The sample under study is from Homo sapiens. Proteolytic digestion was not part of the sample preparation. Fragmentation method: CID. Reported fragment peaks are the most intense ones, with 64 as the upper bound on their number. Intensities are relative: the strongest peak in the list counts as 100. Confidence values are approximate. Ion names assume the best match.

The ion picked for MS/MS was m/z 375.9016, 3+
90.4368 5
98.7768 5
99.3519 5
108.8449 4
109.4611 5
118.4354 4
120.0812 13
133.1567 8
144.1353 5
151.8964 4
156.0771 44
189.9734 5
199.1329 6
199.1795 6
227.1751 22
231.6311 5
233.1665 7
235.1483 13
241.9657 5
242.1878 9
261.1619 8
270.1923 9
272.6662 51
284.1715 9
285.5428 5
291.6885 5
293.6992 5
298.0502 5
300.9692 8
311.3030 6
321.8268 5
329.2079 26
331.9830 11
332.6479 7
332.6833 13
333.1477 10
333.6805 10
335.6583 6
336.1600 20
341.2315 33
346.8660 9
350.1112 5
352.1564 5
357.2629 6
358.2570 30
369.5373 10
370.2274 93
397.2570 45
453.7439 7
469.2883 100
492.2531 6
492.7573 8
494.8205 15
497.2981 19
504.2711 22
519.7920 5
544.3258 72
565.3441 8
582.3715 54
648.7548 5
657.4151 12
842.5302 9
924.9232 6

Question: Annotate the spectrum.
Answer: immonium F 120.0812, y1 156.0771, y3 2+ 199.1329, internal LF-CO 233.1665, b4 2+ 235.1483, internal IK 242.1878, internal LF 261.1619, b2 270.1923, y4 2+ 272.6662, y2 284.1715, b5 2+ 291.6885, y5 2+ 329.2079, b3 341.2315, prec-NH3 3+ 370.2274, y3 397.2570, b4 469.2883, y4 544.3258, b5-NH3 565.3441, b5 582.3715, y5 657.4151, b7 842.5302

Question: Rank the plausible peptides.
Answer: RLAQLFIKH
Est. probability: 0.99
Other candidates: none found